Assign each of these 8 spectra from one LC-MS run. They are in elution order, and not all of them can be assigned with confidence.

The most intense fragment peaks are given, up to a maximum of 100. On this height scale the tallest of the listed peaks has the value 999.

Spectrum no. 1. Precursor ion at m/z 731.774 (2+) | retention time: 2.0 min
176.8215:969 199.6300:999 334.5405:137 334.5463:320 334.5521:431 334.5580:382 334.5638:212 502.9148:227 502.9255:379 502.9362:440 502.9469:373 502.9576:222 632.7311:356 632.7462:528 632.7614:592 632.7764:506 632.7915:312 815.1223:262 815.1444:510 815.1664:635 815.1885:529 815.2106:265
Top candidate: none found
Measured neutral mass: 1461.533 Da

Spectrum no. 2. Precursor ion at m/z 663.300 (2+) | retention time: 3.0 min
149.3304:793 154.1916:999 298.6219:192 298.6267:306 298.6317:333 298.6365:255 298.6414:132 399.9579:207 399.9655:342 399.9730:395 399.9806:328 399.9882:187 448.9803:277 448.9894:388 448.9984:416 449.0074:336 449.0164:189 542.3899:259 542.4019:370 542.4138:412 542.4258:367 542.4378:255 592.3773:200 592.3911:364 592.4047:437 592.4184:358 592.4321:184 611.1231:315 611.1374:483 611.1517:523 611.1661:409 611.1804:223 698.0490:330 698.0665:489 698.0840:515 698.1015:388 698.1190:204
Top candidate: no reliable match
Measured neutral mass: 1324.585 Da

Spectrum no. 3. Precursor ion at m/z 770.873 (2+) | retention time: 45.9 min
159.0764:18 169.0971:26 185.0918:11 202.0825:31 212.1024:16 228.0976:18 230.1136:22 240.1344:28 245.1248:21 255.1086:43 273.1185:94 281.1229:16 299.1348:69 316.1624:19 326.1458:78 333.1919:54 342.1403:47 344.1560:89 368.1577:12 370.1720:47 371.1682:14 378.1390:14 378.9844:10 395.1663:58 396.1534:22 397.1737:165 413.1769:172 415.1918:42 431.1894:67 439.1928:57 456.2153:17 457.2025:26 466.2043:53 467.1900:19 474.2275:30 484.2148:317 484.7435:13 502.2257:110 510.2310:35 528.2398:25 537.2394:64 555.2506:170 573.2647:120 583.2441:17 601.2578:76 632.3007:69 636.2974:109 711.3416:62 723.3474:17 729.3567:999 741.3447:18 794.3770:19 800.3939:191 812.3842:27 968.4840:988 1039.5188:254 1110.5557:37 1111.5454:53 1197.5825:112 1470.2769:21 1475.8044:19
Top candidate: unidentified
Measured neutral mass: 1539.731 Da

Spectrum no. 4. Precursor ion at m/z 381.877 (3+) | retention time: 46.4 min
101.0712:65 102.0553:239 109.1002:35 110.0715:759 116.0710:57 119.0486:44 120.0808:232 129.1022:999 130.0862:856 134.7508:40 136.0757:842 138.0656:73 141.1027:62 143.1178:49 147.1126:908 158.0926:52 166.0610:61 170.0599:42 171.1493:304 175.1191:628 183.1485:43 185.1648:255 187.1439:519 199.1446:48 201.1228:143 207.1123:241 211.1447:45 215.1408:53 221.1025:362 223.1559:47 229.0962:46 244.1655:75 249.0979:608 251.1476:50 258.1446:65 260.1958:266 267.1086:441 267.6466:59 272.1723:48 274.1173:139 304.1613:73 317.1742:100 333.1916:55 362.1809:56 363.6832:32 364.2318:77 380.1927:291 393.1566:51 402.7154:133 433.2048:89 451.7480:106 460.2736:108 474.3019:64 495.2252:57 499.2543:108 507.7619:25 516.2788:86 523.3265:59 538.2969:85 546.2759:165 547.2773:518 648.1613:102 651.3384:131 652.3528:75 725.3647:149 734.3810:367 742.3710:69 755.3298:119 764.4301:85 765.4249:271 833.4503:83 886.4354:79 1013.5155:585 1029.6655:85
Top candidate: IEHLNNYIK
Match confidence: 75%
Other contenders: something unlisted (confidence 25%)
Measured neutral mass: 1142.609 Da
Labelled peaks:
102.0553	E immonium
110.0715	H immonium
129.1022	y1-H2O
130.0862	y1-NH3
136.0757	Y immonium
147.1126	y1
215.1408	a2
260.1958	y2
304.1613	b5 2+
362.1809	b3-H2O
380.1927	b3
499.2543	b8 2+
651.3384	y5
764.4301	y6
1013.5155	y8-NH3

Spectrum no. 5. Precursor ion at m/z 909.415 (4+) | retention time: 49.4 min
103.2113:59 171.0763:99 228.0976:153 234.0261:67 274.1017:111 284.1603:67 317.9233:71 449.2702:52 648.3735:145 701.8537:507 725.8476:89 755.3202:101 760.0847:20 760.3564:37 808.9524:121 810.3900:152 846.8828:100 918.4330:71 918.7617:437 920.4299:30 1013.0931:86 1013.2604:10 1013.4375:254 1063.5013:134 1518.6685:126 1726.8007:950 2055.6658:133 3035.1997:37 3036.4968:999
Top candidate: no reliable match
Measured neutral mass: 3633.631 Da

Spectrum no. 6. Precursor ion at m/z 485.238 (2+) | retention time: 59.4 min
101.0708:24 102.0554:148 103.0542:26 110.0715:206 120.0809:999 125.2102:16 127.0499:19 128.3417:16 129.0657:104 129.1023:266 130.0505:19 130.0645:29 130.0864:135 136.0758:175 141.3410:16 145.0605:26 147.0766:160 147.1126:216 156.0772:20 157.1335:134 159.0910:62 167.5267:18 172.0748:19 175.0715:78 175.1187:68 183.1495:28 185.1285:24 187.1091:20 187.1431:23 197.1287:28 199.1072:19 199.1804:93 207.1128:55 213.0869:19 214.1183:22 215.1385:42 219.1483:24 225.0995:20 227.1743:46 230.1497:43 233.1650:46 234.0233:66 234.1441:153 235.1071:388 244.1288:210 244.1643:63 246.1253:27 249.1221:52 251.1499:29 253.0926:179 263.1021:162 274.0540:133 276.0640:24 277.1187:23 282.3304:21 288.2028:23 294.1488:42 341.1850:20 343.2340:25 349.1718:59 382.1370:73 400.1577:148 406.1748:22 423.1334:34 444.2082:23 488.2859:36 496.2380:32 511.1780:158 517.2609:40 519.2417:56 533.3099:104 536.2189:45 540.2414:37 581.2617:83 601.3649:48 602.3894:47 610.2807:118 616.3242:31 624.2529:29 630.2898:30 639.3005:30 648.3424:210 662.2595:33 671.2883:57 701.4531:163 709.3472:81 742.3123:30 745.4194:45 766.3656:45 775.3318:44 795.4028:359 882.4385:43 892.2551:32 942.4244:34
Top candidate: SSFDC[+57.0215]LLK
Match confidence: 85%
Other contenders: something unlisted (confidence 15%)
Mods: carbamidomethylation on C5
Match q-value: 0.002
Measured neutral mass: 968.461 Da
Labelled peaks:
120.0809	F immonium
129.1023	y1-H2O
130.0864	y1-NH3
147.0766	a2
147.1126	y1
175.0715	b2
294.1488	a3
423.1334	FDC[+57.0215] internal
533.3099	y4
536.2189	FDC[+57.0215]L internal
648.3424	y5
795.4028	y6
882.4385	y7

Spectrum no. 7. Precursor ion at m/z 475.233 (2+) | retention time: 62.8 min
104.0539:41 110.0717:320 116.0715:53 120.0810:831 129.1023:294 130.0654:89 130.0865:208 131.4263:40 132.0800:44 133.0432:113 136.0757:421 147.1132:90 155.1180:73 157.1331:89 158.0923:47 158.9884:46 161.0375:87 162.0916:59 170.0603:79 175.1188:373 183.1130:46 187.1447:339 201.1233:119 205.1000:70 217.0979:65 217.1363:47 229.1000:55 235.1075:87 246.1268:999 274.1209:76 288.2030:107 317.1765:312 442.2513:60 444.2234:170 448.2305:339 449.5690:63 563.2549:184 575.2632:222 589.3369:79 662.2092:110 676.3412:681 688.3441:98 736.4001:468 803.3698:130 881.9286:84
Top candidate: C[+57.0215]ILDSWR
Match confidence: 75%
Other contenders: something unlisted (confidence 25%)
Measured neutral mass: 948.451 Da
Labelled peaks:
133.0432	a1
158.0923	y1-NH3
175.1188	y1
246.1268	a2
274.1209	b2
448.2305	y3
563.2549	y4
676.3412	y5

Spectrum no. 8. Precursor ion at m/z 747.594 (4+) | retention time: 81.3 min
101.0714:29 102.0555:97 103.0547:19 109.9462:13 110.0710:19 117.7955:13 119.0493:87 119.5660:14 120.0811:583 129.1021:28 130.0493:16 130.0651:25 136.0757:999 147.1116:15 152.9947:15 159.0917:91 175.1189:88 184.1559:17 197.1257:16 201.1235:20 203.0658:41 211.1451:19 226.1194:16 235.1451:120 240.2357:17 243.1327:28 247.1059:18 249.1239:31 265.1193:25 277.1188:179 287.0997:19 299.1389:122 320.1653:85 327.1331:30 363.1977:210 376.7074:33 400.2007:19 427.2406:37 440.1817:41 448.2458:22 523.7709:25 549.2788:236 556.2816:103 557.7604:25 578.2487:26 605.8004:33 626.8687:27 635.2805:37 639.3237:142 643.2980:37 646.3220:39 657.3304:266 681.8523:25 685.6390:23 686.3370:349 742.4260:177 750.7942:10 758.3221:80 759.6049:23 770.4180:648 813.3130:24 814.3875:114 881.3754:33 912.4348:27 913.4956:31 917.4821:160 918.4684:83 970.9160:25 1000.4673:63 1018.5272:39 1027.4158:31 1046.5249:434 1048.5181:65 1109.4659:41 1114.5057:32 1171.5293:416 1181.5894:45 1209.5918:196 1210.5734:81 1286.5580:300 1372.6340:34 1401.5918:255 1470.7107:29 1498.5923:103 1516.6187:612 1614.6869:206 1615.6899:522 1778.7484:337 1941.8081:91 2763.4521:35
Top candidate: none found
Measured neutral mass: 2986.347 Da
Part of the spectrum fits: RGVNETIFEYYVDDNGNWQHWSTR/4 at m/z 747.34, with y1 175.1189, y3 363.1977, b4 427.2406, y4 549.2788, b5 556.2816, b6 657.3304, y5 686.3370, b7 770.4180, b8 917.4821, b9 1046.5249, b10 1209.5918

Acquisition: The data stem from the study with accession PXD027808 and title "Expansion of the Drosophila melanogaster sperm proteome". Source organism: Drosophila melanogaster. Proteomic analysis of sperm isolated from seminal vesicles of Drosophila melanogaster males to expand the sperm proteome. Sperm came from 7-day-old virgin and mated males, about 300 males pooled per replicate, with two biological replicates per condition planned. Conditions of this sample: strain: w1118; material: sperm from seminal vesicles; time: 7 days old; medium: cornmeal medium. Enzyme used for proteolysis: trypsin. Instrument used: Q Exactive.